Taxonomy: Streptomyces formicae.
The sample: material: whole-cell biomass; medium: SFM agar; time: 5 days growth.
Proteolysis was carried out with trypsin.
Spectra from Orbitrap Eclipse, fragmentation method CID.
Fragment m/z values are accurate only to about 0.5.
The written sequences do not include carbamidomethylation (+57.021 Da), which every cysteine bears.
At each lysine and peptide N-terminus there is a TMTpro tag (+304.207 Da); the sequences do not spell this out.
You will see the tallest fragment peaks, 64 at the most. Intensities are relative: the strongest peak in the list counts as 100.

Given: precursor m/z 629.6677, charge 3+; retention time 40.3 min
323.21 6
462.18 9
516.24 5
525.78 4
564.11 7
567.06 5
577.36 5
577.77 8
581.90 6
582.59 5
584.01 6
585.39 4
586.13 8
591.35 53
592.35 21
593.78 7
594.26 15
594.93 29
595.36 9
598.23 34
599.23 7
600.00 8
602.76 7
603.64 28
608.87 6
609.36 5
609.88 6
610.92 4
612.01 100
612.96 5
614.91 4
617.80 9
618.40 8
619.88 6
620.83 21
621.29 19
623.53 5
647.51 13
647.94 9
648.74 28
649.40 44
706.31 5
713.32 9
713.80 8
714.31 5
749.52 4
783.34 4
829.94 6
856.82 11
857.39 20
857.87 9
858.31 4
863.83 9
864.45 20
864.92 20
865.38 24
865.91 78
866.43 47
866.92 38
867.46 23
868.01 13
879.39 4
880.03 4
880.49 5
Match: GAMGGAKDEASER (confidence 90%)
Formula: C65[13C]14H133N19[15N]4O27S
Calculated mass: 1885.9813 Da
Mass error: -0.0 ppm
Intensity explained: 15%
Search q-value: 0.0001
Taxon: Streptomyces formicae
Observed mass: 1885.981 Da
Assignments: 462.18 y4 | 591.35 y5 or b7++ | 621.29 b4 | 648.74 b8++ | 706.31 y6 | 713.32 b9++ | 857.39 b12++